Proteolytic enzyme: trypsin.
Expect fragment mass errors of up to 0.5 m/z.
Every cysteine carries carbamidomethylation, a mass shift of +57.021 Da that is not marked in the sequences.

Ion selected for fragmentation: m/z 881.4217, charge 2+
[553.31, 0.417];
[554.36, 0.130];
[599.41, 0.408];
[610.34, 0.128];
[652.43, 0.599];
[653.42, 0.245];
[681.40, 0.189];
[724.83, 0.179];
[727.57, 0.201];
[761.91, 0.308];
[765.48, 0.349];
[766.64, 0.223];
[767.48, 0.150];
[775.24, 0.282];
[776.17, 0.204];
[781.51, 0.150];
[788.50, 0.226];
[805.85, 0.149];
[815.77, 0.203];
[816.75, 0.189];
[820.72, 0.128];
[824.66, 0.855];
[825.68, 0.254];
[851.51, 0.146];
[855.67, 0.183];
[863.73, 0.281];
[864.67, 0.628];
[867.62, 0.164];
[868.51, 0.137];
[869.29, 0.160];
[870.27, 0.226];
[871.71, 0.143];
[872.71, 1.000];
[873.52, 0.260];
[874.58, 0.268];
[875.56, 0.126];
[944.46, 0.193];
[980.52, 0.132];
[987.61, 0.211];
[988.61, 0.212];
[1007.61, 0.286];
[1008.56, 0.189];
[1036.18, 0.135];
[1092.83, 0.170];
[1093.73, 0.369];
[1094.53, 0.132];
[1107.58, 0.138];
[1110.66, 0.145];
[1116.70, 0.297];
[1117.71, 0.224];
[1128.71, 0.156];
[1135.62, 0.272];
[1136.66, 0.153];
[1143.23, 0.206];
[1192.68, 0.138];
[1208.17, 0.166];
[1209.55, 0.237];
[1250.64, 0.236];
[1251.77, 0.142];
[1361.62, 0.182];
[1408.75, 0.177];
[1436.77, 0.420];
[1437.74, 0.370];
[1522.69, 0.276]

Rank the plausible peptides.
NPNGEDGAELIVNYEK
Reliability: 99%

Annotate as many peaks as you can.
m/z 553.31: y4
m/z 652.43: y5
m/z 765.48: y6
m/z 1007.61: y8
m/z 1135.62: y10
m/z 1250.64: y11
m/z 1436.77: y13
m/z 824.66: y15^2
m/z 1110.66: b11
m/z 1209.55: b12
m/z 610.34: b6-NH3
m/z 980.52: b10-NH3
m/z 1192.68: b12-NH3
m/z 872.71: precursor-H2O^2
m/z 554.36: y4 isotope
m/z 653.42: y5 isotope
m/z 766.64: y6 isotope
m/z 1008.56: y8 isotope
m/z 1136.66: y10 isotope
m/z 1251.77: y11 isotope
m/z 1437.74: y13 isotope

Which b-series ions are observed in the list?
b11 and b12.

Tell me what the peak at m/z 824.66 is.
It is y15^2 at m/z 824.66: the last 15 residues (PNGEDGAELIVNYEK), charge 2+.